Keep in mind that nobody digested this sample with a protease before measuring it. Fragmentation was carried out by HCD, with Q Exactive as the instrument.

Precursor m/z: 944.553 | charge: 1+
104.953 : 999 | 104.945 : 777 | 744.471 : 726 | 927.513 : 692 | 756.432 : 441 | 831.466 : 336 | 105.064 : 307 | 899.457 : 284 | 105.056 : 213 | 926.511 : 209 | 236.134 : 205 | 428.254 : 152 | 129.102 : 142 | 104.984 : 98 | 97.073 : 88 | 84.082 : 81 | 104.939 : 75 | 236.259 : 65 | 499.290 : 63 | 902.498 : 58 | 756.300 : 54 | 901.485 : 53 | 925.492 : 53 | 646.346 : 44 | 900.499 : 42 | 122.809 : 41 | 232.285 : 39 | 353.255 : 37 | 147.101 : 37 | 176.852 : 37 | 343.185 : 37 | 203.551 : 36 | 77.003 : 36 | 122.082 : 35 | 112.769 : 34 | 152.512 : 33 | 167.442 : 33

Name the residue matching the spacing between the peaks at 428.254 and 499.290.
The gap amounts to 71.036; the matching residue is alanine (A) at residue mass 71.037.

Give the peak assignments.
{"y7": 744.471, "b4": 428.254, "b5": 499.290, "b7": 756.432, "precursor-NH3": 927.513, "immonium K-NH3": 84.082}

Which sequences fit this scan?
AEKVATRGL
Probability correct: 0.95
Lower-ranked matches: -

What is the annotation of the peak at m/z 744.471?
The m/z 744.471 peak is y7, meaning the last 7 residues (KVATRGL), charge 1+.

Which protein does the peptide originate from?
Small ribosomal subunit protein uS3 (RPS3, P23396), residues 88 to 96.

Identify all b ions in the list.
b4, b5 and b7.

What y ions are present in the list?
y7.